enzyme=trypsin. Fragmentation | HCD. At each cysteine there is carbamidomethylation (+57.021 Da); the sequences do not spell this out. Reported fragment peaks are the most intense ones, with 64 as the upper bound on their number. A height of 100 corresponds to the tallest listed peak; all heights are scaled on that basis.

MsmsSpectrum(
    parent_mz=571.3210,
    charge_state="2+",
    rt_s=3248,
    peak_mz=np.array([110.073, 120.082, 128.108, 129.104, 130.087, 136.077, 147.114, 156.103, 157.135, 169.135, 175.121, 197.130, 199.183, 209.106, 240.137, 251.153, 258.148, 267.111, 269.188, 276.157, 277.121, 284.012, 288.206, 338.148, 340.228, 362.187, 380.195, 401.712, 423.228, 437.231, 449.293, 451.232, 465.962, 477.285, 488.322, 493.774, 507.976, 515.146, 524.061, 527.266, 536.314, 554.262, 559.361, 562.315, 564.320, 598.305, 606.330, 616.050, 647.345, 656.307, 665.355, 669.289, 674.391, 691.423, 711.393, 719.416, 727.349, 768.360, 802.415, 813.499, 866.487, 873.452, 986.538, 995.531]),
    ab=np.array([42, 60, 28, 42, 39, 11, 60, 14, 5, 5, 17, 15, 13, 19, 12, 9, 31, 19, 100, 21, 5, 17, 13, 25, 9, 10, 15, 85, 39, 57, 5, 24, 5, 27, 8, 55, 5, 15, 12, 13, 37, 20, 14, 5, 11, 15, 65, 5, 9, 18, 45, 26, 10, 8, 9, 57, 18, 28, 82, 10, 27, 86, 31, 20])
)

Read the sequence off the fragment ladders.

The 2+ precursor at m/z 571.3210 corresponds to a neutral mass of 1140.627 Da.

y ions: C-terminus first, starting mass water plus a proton (19.018):
y1 147.114: +128.096 = K
y2 276.157: +129.043 = E
y3 423.228: +147.071 = F
y4 536.314: +113.086 = L/I
y5 665.355: +129.041 = E
y6 802.415: +137.060 = H
y7 873.452: +71.037 = A
y8 986.538: +113.086 = L/I
From the last y ion to the whole peptide (MH+): 155.10 = L/I with the terminal +42.01

Take a proton (1.007) as the start and read the b series from the N-terminus:
b1 156.103: +155.096 = L/I with the terminal +42.01
b2 269.188: +113.085 = L/I
b3 340.228: +71.040 = A
b4 477.285: +137.057 = H
b5 606.330: +129.045 = E
b6 719.416: +113.086 = L/I
b7 866.487: +147.071 = F
b8 995.531: +129.044 = E
Final b -> MH+ less water: 128.09 = K

The peptide (+42.01)-LLAHEIFEK is the match, with a theoretical mass of 1140.618 Da. Telling L from I takes more than these masses.

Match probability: 99%
Peaks accounted for: b2+ 269.19 | y7+ 873.45 | y6++ 401.71 | y6+ 802.42 | b5+ 606.33 | y1+ 147.11 | immonium F 120.08 | y7++ 437.23 | b6+ 719.42 | y8++ 493.77 | y5+ 665.36 | immonium H 110.07 | y1-H2O+ 129.10 | y3+ 423.23 | y1-NH3+ 130.09 | y4+ 536.31 | y8+ 986.54 | y2-H2O+ 258.15 | a1+ 128.11 | b7+ 866.49 | b4+ 477.29 | int AHE 338.15 | int LAHE 451.23 | y2+ 276.16 | b8+ 995.53 | int HE 267.11 | int AH 209.11 | int HEI 380.20 | b1+ 156.10 | int HEIF 527.27 | int HEI-H2O 362.19 | y5-H2O+ 647.35 | b3+ 340.23 | a6+ 691.42 | int FE 277.12 | precursor-H2O++ 562.32 | a4+ 449.29